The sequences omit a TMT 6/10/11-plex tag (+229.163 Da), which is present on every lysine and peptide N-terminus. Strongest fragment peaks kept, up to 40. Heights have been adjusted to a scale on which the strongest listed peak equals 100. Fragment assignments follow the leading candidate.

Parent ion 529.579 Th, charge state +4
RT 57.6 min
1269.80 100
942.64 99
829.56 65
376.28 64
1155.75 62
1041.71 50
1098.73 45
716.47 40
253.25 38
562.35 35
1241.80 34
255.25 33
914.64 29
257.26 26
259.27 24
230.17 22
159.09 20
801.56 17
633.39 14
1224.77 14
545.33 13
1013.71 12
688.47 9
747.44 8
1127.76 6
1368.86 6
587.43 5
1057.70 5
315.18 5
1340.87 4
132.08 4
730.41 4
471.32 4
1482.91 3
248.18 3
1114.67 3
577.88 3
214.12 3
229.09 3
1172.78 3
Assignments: {"immonium W": 159.09, "internal-NV": 214.12, "internal-GGN": 229.09, "cleaved tag": 230.17, "y1": 376.28, "y2-NH3": 545.33, "y2": 562.35, "b1": 587.43, "y3": 633.39, "a2": 688.47, "b2": 716.47, "y4-NH3": 730.41, "y4": 747.44, "a3": 801.56, "b3": 829.56, "a4": 914.64, "b4": 942.64, "a5": 1013.71, "b5": 1041.71, "b6": 1098.73, "a7": 1127.76, "b7": 1155.75, "a8": 1241.80, "b8": 1269.80, "a9": 1340.87, "b9": 1368.86, "b10": 1482.91}
Proposed sequence: KELLVGGNVNAWK (99%)
Modifications: only the fixed ones
Molecular formula: C89[13C]12H166N21[15N]3O24
Matched intensity: 82%
Bonds covered: 12 of 12
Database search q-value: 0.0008
Source protein: Phytocyanin domain-containing protein (KIW84_051134, A0A9D4WNC8)
Residues: 25-37
Species: Pisum sativum
Cleavage: one end was not made by the enzyme
Residues whose order the peaks leave open: none

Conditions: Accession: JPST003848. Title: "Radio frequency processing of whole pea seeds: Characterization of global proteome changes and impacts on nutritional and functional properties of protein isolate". The biological material was derived from Lathyrus oleraceus subsp. oleraceus. Protease: trypsin. MS instrument: Q Exactive.